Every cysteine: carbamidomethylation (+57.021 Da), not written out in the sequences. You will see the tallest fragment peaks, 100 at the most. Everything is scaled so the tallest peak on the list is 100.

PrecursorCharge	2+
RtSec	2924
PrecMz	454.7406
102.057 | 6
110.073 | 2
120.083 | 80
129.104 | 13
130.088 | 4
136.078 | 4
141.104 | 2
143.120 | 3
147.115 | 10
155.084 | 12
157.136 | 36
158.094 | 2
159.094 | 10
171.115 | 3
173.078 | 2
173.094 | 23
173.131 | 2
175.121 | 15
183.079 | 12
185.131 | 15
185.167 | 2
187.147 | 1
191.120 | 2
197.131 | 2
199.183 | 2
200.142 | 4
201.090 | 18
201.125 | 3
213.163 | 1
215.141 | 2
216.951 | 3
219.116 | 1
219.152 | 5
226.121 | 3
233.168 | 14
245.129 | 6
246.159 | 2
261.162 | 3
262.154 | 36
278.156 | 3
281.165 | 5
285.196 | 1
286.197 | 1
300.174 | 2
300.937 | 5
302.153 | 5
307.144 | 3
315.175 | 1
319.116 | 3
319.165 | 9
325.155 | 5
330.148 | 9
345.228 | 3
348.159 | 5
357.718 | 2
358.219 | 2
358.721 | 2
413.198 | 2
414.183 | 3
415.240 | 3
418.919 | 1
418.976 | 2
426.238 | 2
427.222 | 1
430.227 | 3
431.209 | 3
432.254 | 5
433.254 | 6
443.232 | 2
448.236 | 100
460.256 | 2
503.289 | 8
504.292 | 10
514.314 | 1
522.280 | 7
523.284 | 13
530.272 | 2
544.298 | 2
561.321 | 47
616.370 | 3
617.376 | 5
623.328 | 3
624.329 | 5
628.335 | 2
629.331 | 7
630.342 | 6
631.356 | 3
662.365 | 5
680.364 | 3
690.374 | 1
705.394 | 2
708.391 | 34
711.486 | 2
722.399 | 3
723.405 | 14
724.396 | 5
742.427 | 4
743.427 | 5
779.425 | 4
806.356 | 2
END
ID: EAFLWSR
Certainty: almost certain, 99%
Other contenders: none in contention
Modified residues: none | Precursor mass error: +12.6 ppm | Intensity explained: 58% | Bond coverage: 6 of 6 | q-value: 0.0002 | Order taken from the database: none
Annotation:
- 102.057: a1
- 120.083: Imm-F
- 158.094: y1-NH3
- 159.094: Imm-W
- 173.094: a2
- 175.121: y1
- 183.079: b2-H2O
- 191.120: internal-AF-CO
- 201.090: b2
- 219.116: internal-AF
- 233.168: internal-FL-CO
- 245.129: y2-NH3
- 261.162: internal-FL
- 262.154: y2
- 281.165: y4++
- 300.174: internal-LW
- 330.148: b3-H2O
- 348.159: b3
- 430.227: y3-H2O
- 431.209: y3-NH3
- 443.232: b4-H2O
- 448.236: y3
- 544.298: y4-NH3
- 561.321: y4
- 690.374: y5-H2O
- 708.391: y5
- 779.425: y6

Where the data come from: Protein cleavage by trypsin. MS instrument: Q Exactive HF-X | fragmentation: HCD.